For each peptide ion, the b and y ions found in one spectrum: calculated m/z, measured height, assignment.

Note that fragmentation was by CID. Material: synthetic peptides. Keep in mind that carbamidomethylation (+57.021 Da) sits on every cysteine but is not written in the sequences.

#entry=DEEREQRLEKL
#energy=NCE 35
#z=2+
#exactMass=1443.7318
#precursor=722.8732
mass	Relative intensity	Ion
245.0768	0.10	b2
260.1969	0.01	y2
330.1352	0.02	b5 2+
374.1194	0.05	b3
389.2395	0.01	y3
394.1645	0.01	b6 2+
458.2665	0.02	y7 2+
472.2150	0.02	b7 2+
502.3235	0.02	y4
530.2205	0.02	b4
536.3171	0.05	y8 2+
593.2784	0.04	b9 2+
600.8384	0.32	y9 2+
657.3259	1.00	b10 2+
659.2631	0.06	b5
665.3597	0.09	y10 2+
786.4832	0.01	y6
787.3217	0.01	b6
915.5258	0.01	y7
943.4228	0.02	b7
1056.5068	0.01	b8
1071.6270	0.13	y8
1185.5494	0.01	b9
1200.6696	0.21	y9
1313.6444	0.02	b10
//

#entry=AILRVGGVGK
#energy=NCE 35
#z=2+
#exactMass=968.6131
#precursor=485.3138
mass	Relative intensity	Ion
147.1128	0.09	y1
185.1284	0.14	b2
204.1343	0.38	y2
209.1264	0.01	y5 2+
277.1947	0.01	b5 2+
298.2125	0.02	b3
303.2027	0.06	y3
305.7054	0.01	b6 2+
334.2161	0.01	b7 2+
336.7112	0.03	y7 2+
360.2242	0.09	y4
383.7503	0.04	b8 2+
393.2532	0.52	y8 2+
412.2610	0.05	b9 2+
417.2456	0.16	y5
449.7953	0.25	y9 2+
454.3136	0.31	b4
516.3140	0.24	y6
553.3820	0.14	b5
610.4035	0.16	b6
667.4250	0.18	b7
672.4152	0.21	y7
766.4934	1.00	b8
785.4992	0.57	y8
823.5148	0.60	b9
898.5833	0.01	y9
//

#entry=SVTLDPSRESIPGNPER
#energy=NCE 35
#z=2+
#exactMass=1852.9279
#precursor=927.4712
mass	Relative intensity	Ion
288.1554	0.01	b3
401.2143	0.01	y3
401.2395	0.01	b4
435.2274	0.01	y8 2+
493.2511	0.01	b9 2+
515.2573	0.01	y4
516.2664	0.01	b5
572.2787	0.01	y5
577.7993	0.01	y10 2+
593.3091	0.01	b11 2+
613.3192	0.01	b6
621.3153	0.01	y11 2+
669.8417	1.00	y12 2+
727.3552	0.01	y13 2+
727.3677	0.01	b14 2+
782.4155	0.01	y7
783.8972	0.01	y14 2+
834.4210	0.01	y15 2+
840.4154	0.01	b16 2+
856.4523	0.01	b8
869.4476	0.03	y8
985.4949	0.02	b9
998.4902	0.02	y9
1072.5270	0.01	b10
1185.6110	0.05	b11
1241.6233	0.01	y11
1282.6637	0.01	b12
1338.6760	0.01	y12
1339.6852	0.01	b13
1453.7030	0.02	y13
1453.7281	0.02	b14
1550.7809	0.01	b15
1679.8235	0.02	b16
//

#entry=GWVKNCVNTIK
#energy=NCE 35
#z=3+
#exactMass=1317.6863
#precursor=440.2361
mass	Relative intensity	Ion
130.6021	0.02	y2 2+
147.1128	0.02	y1
181.1259	0.01	y3 2+
244.1080	1.00	b2
260.1969	0.01	y2
287.6816	0.01	y5 2+
293.1608	0.01	b5 2+
343.1765	0.10	b3
361.2445	0.03	y3
373.1761	0.47	b6 2+
471.2714	0.01	b4
475.2875	0.44	y4
479.7318	0.01	b8 2+
530.2557	0.23	b9 2+
574.3559	0.06	y5
585.3143	0.01	b5
586.7977	0.02	b10 2+
631.3397	0.01	y10 2+
734.3865	0.01	y6
745.3450	0.05	b6
844.4134	0.01	b7
848.4294	0.02	y7
958.4564	0.01	b8
1059.5040	0.01	b9
//

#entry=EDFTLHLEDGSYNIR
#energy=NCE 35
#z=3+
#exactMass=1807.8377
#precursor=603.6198
mass	Relative intensity	Ion
175.1190	0.03	y1
201.6266	0.01	y3 2+
245.0768	0.05	b2
283.1583	0.15	y4 2+
288.2030	0.09	y2
326.6743	0.06	y5 2+
355.1850	0.16	y6 2+
392.1452	0.03	b3
402.2459	0.56	y3
412.6985	0.33	y7 2+
428.7136	0.02	b7 2+
477.2198	0.09	y8 2+
493.1929	0.17	b4
493.2349	0.17	b8 2+
533.7618	0.13	y9 2+
565.3093	1.00	y4
622.7751	0.05	b11 2+
652.3413	0.26	y5
658.8333	0.45	y11 2+
704.3068	0.02	b12 2+
709.3572	0.90	y12 2+
709.3628	0.90	y6
743.3359	0.05	b6
761.3282	0.04	b13 2+
782.8914	0.21	y13 2+
817.8703	0.01	b14 2+
824.3897	0.52	y7
856.4199	0.11	b7
953.4323	0.06	y8
985.4625	0.02	b8
1066.5164	0.04	y9
1203.5753	0.01	y10
//

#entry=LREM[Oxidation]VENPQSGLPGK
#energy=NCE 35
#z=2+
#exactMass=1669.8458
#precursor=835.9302
mass	Relative intensity	Ion
270.1924	0.01	b2
301.1870	0.49	y3
392.2216	0.01	y8 2+
399.2350	0.01	b3
414.2711	0.03	y4
444.7158	0.01	b7 2+
449.2431	0.01	y9 2+
471.2926	0.05	y5
493.2422	0.01	b8 2+
546.2704	0.02	b4
557.2715	0.01	b9 2+
558.3246	0.09	y6
563.2986	0.01	y11 2+
600.7875	0.02	b10 2+
629.2982	0.05	b11 2+
645.3389	0.05	b5
685.8403	0.07	b12 2+
701.3376	0.01	y13 2+
734.3666	0.02	b13 2+
762.8774	0.04	b14 2+
774.3815	0.17	b6
779.3881	0.04	y14 2+
783.4359	0.21	y8
888.4244	0.23	b7
897.4789	0.15	y9
985.4772	0.01	b8
1026.5215	0.04	y10
1113.5358	0.10	b9
1125.5898	0.02	y11
1200.5677	0.05	b10
1257.5892	0.08	b11
1272.6252	0.01	y12
1370.6732	1.00	b12
1401.6678	0.02	y13
1467.7261	0.01	b13
1524.7476	0.02	b14
1557.7689	0.01	y14
//

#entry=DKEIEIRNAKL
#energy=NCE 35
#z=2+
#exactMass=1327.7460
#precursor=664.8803
mass	Relative intensity	Ion
244.1292	0.07	b2
260.1969	0.05	y2
301.1927	0.01	y5 2+
308.1529	0.01	b5 2+
331.2340	0.01	y3
373.1718	0.18	b3
422.2560	0.01	y7 2+
442.7455	0.01	b7 2+
445.2769	0.03	y4
478.7980	0.03	y8 2+
486.2558	0.14	b4
535.2855	0.14	b9 2+
543.3193	0.11	y9 2+
599.3329	1.00	b10 2+
601.3780	0.23	y5
607.3668	0.88	y10 2+
615.2985	0.11	b5
714.4621	0.36	y6
728.3825	0.08	b6
843.5047	0.44	y7
884.4836	0.07	b7
956.5887	0.44	y8
998.5266	0.06	b8
1069.5636	0.26	b9
1085.6313	0.28	y9
1197.6586	0.01	b10
//

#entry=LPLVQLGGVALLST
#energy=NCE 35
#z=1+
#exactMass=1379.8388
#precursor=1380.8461
mass	Relative intensity	Ion
433.2657	0.01	y4
551.3552	0.07	b5
660.3926	0.02	y7
664.4392	0.06	b6
717.4141	0.01	y8
721.4607	0.05	b7
778.4822	0.05	b8
830.4982	0.02	y9
877.5505	0.29	b9
948.5877	0.46	b10
958.5568	0.04	y10
1057.6252	0.04	y11
1061.6718	0.89	b11
1170.7092	0.01	y12
1174.7559	1.00	b12
1261.7878	0.69	b13
1267.7620	0.03	y13
//

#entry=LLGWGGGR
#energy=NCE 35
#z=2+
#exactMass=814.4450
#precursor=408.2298
mass	Relative intensity	Ion
175.1190	0.01	y1
227.1754	0.32	b2
232.1404	0.01	y2
266.6350	0.03	y5 2+
284.1969	0.11	b3
289.1619	0.02	y3
295.1457	0.01	y6 2+
346.1833	0.19	y4
351.6877	0.02	y7 2+
470.2762	0.09	b4
527.2977	0.01	b5
532.2626	0.28	y5
584.3191	0.01	b6
589.2841	1.00	y6
641.3406	0.01	b7
702.3682	0.05	y7
//

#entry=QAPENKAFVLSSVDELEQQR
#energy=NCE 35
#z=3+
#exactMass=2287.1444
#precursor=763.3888
mass	Relative intensity	Ion
303.1775	0.19	y2
337.1850	0.03	y5 2+
370.1903	0.03	b7 2+
401.7063	0.03	y6 2+
426.1983	0.06	b4
431.2361	0.52	y3
459.2198	0.03	y7 2+
493.2587	0.09	b9 2+
508.7540	0.07	y8 2+
540.2413	0.06	b5
549.8007	0.12	b10 2+
552.2700	0.01	y9 2+
560.2787	1.00	y4
593.3168	0.24	b11 2+
636.8328	0.15	b12 2+
652.3281	0.17	y11 2+
668.3362	0.11	b6
673.3628	0.38	y5
686.3670	0.16	b13 2+
739.3734	0.06	b7
743.8804	0.27	b14 2+
775.3965	0.04	y13 2+
802.4053	0.24	y6
808.4017	0.41	b15 2+
864.9438	0.72	b16 2+
874.9625	0.04	y15 2+
886.4418	0.05	b8
917.4323	0.66	y7
929.4651	0.63	b17 2+
931.9839	0.07	y16 2+
985.5101	0.15	b9
993.4944	0.62	b18 2+
1016.5007	0.20	y8
1045.0316	0.33	y18 2+
1057.5237	0.30	b19 2+
1080.5502	0.06	y19 2+
1098.5942	0.09	b10
1103.5327	0.16	y9
1185.6262	0.07	b11
1190.5648	0.14	y10
1272.6583	0.01	b12
1303.6488	0.02	y11
1371.7267	0.01	b13
1486.7537	0.01	b14
//